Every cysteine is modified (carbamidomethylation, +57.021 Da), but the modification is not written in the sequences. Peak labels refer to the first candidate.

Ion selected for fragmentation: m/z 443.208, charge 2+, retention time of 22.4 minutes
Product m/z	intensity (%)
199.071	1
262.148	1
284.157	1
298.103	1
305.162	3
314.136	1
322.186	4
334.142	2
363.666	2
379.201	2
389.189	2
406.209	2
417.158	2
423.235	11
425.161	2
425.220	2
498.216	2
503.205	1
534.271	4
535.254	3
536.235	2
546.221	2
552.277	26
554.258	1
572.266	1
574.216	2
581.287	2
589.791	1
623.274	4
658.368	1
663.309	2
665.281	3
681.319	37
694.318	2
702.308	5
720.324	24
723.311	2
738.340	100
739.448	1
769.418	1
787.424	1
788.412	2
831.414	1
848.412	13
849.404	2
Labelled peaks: y2+ +FR (322.186); y3+ +T (423.235); y4+ +E (552.277); y5+ +E (681.319); y6+ +G (738.340); b3+ +FGE (334.142); y2-NH3+ (305.162); y3-NH3+ (406.209); y4-H2O+ (534.271); y4-NH3+ (535.254); y5-H2O+ (663.309); y6-H2O+ (720.324); b5-H2O+ (546.221); int. GEET (417.158)
Matches: {"FGEETFR": "99%"}
Modified residues: none; Theoretical neutral mass: 884.4028 Da; Intensity explained: 77%; Bonds covered: 5 of 6; Protein match: LPS-assembly protein LptD (lptD, A0A0H3CA88); Location: 317-323; Organism: Caulobacter vibrioides; Neutral mass: 884.401 Da

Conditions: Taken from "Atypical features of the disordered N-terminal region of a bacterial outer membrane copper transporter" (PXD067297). Organism: Caulobacter vibrioides NA1000. Conditions of this sample: strain: NA1000; medium: PYE. The protease here was trypsin. Instrument = timsTOF Pro.